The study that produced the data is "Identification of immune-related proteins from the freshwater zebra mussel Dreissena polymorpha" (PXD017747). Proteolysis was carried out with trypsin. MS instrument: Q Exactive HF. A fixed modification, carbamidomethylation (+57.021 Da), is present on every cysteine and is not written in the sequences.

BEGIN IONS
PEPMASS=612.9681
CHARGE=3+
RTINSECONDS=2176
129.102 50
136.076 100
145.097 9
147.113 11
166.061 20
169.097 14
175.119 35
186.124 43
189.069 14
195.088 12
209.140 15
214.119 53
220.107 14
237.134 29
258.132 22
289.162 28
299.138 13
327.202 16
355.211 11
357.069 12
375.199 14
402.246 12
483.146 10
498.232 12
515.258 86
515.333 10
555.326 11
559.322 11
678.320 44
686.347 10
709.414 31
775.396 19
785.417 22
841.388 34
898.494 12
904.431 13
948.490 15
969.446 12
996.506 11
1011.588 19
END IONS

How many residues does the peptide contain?
Number of residues: 16.

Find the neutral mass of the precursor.
1835.882 Da, the result of (m/z minus 1.00728) times 3.

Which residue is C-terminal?
R (arginine).

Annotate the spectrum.
175.119 y1, 289.162 y2, 515.258 y4, 258.132 y4^2, 678.320 y5, 841.388 y6, 969.446 y8, 214.119 b2, 555.326 b5, 996.506 b10, 498.232 y4-NH3, 375.199 b7-H2O^2, 186.124 a2, 136.076 imm Y

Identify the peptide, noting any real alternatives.
VNVKNPDTGAYYPENR, 0.99

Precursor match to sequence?
With a calculated m/z of 612.9674, the error comes to +1.2 ppm.

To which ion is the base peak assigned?
m/z 136.076, ion imm Y, the immonium ion of tyrosine.

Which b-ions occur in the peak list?
b2, b5 and b10.

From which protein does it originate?
Uncharacterized protein (DPMN_045246, A0A9D4HZQ6), residues 115 to 130.